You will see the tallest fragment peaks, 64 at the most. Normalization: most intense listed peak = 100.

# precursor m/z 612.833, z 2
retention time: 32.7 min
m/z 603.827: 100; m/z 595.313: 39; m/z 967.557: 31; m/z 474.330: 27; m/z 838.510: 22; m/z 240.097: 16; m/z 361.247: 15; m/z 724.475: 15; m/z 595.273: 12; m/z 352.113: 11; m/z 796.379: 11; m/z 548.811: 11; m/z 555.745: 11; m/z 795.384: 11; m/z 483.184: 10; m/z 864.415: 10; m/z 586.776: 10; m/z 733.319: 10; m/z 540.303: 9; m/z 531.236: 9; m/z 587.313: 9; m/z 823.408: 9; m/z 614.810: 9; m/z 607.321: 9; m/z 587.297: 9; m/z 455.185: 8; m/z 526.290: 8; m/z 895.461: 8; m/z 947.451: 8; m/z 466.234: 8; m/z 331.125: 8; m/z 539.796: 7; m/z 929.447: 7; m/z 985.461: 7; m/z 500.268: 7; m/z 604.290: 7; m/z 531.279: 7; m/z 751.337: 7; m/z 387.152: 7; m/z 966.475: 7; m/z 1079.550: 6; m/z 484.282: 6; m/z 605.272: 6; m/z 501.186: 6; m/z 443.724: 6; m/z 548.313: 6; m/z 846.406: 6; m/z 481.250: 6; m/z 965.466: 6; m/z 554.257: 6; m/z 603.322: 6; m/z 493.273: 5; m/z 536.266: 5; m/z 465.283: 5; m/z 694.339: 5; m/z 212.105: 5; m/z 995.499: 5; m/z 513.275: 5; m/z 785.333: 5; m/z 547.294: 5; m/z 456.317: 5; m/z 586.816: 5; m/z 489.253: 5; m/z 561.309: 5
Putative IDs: {"EQENLHLTLK": 0.99}
Mods: none
Theoretical neutral mass: 1223.6510 Da
Matched intensity: 49%
Observed mass: 1223.651 Da
Explained peaks: 240.10 -> b2-H2O, 361.25 -> y3, 387.15 -> b3, 456.32 -> y4-H2O, 465.28 -> int. LHLT, 474.33 -> y4, 483.18 -> b4-H2O, 484.28 -> y8++, 501.19 -> b4, 539.80 -> y9-NH3++, 548.31 -> y9++, 603.83 -> precursor-H2O++, 724.48 -> y6, 733.32 -> b6-H2O, 751.34 -> b6, 838.51 -> y7, 846.41 -> b7-H2O, 864.42 -> b7, 947.45 -> b8-H2O, 965.47 -> b8, 966.48 -> b8 isotope, 967.56 -> y8
Looks chimeric with: NDTVTVEDGFK (2+, m/z 612.79): 331.13 -> b3, 595.27 -> y5, 694.34 -> y6, 795.38 -> y7, 995.50 -> y9

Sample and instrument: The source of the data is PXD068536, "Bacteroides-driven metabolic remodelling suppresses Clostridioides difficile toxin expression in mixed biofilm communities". The specimen is from Phocaeicola dorei CL02T00C15. The sample: strain: CL02T00C15; medium: SAB+ broth. The proteins were cleaved with trypsin. Instrument: timsTOF Pro.